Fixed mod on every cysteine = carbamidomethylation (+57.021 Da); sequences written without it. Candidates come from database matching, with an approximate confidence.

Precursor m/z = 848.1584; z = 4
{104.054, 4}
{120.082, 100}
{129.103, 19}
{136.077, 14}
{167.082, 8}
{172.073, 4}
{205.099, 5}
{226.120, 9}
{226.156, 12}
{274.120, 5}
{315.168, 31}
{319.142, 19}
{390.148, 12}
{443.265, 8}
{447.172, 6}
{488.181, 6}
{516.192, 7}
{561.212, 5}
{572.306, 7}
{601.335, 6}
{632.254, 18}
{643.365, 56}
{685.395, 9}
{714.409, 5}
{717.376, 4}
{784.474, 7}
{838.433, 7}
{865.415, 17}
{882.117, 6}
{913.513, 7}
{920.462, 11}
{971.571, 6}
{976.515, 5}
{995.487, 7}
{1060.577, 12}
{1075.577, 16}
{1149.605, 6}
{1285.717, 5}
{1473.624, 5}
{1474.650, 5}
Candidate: [Gln->pyro-Glu]-QMFGNADMNTFPTFKFEDPKFEVIEKPQA
Assignment confidence: 0.90
Source protein: ATP synthase peripheral stalk subunit F6, mitochondrial (ATP5PF, P18859)
Residues: 80-108
Taxon: Homo sapiens
Observed mass: 3388.604 Da
Order not shown by the fragments: Q1-F3, D7-F11, P12-T13, F14-D18, P19-K20, P27-A29
Annotation: 120.082 [imm F], 643.365 [y11^2], 315.168 [y3], 319.142 [internal-FGN], 632.254 [b6], 1075.577 [y18^2], 226.156 [internal-PK], 390.148 [b3], 1060.577 [y9], 685.395 [y6], 226.120 [internal-PQ], 443.265 [y4], 572.306 [y5], 784.474 [y7], 913.513 [y8], 601.335 [internal-PKFEV], 447.172 [b4], 561.212 [b5], 205.099 [internal-FG], 976.515 [y16^2], 1285.717 [y11], 717.376 [y18^3], 104.054 [imm M], 172.073 [internal-GN]

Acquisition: Origin (species): Homo sapiens. The sample: extract: whole proteome; method: triplex SILAC (light/medium/heavy), basic reversed-phase fractionation, Q Exactive; silac mix: light DMSO, medium lenalidomide 1 uM, heavy lenalidomide 10 uM; fraction: 21. The fragmentation method was HCD.